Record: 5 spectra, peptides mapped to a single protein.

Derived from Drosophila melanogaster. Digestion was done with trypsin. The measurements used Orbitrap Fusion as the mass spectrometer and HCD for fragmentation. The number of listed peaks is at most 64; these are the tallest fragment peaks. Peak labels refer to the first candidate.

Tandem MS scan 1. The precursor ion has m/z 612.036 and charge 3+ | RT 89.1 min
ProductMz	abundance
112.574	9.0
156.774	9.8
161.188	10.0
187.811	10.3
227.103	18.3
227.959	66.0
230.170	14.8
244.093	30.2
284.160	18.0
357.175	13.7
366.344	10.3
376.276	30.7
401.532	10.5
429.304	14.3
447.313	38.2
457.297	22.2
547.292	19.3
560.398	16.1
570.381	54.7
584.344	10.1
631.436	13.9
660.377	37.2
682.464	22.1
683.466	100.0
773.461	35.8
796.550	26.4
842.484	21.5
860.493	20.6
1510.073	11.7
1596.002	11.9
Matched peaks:
376.28	y1
447.31	y2
560.40	y3
631.44	y4
547.29	b3
660.38	b4
773.46	b5
860.49	b6
429.30	y2-H2O
842.48	b6-H2O
230.17	whole tag
Assignment: [+229.1629]-TESIISITEAIAK[+229.1629]
Confidence: very strong, 99%
Other candidates: -

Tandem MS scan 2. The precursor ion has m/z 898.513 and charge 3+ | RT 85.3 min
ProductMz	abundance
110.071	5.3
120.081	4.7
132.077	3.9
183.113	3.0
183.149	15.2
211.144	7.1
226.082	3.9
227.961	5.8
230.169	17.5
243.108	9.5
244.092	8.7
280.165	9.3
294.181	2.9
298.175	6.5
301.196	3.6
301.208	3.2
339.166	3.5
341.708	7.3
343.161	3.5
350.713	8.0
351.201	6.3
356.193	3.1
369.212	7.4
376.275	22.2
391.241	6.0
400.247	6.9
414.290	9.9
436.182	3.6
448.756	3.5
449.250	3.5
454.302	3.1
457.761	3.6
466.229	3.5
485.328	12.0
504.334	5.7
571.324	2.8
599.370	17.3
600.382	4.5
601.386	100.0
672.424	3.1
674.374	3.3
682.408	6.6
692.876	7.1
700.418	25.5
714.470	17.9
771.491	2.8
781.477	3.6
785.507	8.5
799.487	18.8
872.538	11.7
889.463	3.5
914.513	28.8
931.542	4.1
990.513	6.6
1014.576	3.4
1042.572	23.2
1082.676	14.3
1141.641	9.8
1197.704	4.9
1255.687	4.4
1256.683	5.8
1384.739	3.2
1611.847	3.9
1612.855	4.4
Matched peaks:
376.28	y1
504.33	y2
601.39	y3
301.20	y3++
714.47	y4
785.51	y5
872.54	y6
1082.68	y8
1197.70	y9
301.21	b1
414.29	b2
485.33	b3
599.37	b4
700.42	b5
799.49	b6
914.51	b7
1042.57	b8
1141.64	b9
1255.69	b10
1611.85	b13
682.41	b5-H2O
781.48	b6-H2O
672.42	a5
771.49	a6
1014.58	a8
183.15	int(PL-CO)
211.14	int(PL)
243.11	int(NQ)
244.09	int(DQ)
280.17	int(PLS-H2O)
298.18	int(PLS)
343.16	int(VDQ)
356.19	int(NQL)
369.21	int(PLSA)
230.17	whole tag
1256.68	b10 isotope
1612.86	b13 isotope
Assignment: [+229.1629]-ALANTVDQVNQLDPLSALPQK[+229.1629]
Confidence: very strong, 99%
Other candidates: -

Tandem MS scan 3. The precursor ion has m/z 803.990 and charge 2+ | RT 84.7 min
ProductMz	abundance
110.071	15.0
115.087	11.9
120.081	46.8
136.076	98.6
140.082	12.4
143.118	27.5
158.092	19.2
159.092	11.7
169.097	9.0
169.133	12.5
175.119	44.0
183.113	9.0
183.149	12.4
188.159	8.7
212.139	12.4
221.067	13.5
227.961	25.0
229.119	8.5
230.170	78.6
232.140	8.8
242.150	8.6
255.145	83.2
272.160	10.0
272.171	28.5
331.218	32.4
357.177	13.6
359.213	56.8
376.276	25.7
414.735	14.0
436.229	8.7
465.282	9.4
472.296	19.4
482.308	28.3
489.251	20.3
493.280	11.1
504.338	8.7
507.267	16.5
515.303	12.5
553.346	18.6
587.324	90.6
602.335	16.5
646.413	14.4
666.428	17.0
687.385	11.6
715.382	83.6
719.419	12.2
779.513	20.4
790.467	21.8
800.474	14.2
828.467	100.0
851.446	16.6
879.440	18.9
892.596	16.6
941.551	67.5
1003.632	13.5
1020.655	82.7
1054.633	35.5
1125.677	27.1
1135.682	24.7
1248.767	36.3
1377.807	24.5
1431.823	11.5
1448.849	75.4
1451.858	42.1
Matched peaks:
175.12	y1
272.17	y2
482.31	y4
553.35	y5
666.43	y6
779.51	y7
892.60	y8
1020.66	y9
1135.68	y10
1248.77	y11
359.21	b1
472.30	b2
587.32	b3
715.38	b4
828.47	b5
941.55	b6
1054.63	b7
1125.68	b8
158.09	y1-NH3
255.15	y2-NH3
465.28	y4-NH3
1003.63	y9-NH3
331.22	a1
687.39	a4
800.47	a5
169.10	int(AP)
229.12	int(LD)
242.15	int(QI)
357.18	int(LDQ)
230.17	whole tag
Assignment: [+229.1629]-ELDQIILAPLPR
Confidence: very strong, 99%
Other candidates: -

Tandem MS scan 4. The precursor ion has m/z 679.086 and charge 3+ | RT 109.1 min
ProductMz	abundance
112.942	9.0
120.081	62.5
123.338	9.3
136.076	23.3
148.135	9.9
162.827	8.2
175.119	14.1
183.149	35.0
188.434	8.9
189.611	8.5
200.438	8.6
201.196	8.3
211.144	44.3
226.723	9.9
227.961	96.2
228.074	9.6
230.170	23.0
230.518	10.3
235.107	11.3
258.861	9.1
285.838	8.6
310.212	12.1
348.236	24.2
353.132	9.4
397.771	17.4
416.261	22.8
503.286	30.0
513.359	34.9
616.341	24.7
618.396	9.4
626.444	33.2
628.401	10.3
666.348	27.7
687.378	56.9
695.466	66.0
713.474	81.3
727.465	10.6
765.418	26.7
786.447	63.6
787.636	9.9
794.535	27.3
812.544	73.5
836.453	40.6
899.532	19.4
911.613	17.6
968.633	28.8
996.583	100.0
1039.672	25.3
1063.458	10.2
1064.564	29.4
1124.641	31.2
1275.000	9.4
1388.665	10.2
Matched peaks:
175.12	y1
416.26	y4
616.34	y6
687.38	y7
786.45	y8
899.53	y9
996.58	y10
1124.64	y12
513.36	b3
626.44	b4
713.47	b5
812.54	b6
911.61	b7
968.63	b8
1039.67	b9
695.47	b5-H2O
794.54	b6-H2O
183.15	int(PL-CO)
211.14	int(PL)
310.21	int(PLV)
230.17	whole tag
Assignment: [+229.1629]-LGLLSVVGAPLVAAEGALR
Confidence: very strong, 99%
Other candidates: -

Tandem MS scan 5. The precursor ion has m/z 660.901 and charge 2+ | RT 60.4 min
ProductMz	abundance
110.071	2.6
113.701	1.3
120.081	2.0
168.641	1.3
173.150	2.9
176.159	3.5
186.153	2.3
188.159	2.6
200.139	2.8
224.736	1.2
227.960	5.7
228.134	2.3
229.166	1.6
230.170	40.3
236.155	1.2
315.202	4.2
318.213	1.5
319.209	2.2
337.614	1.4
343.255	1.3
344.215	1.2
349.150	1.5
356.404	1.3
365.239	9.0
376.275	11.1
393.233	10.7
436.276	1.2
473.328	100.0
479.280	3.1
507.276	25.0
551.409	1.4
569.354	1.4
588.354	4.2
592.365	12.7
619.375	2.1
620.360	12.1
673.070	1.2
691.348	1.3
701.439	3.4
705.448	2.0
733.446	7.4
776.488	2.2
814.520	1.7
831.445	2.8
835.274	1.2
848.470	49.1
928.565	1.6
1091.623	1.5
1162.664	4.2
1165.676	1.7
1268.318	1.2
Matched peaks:
376.28	y1
473.33	y2
588.35	y3
701.44	y4
814.52	y5
928.57	y6
393.23	b1
507.28	b2
620.36	b3
733.45	b4
848.47	b5
831.45	b5-NH3
365.24	a1
479.28	a2
592.37	a3
705.45	a4
200.14	int(NI-CO)
228.13	int(NI)
230.17	whole tag
Assignment: [+229.1629]-YNIIDPK[+229.1629]
Confidence: very strong, 99%
Other candidates: -

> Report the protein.
Short stop, isoform H (shot, A1Z9J3).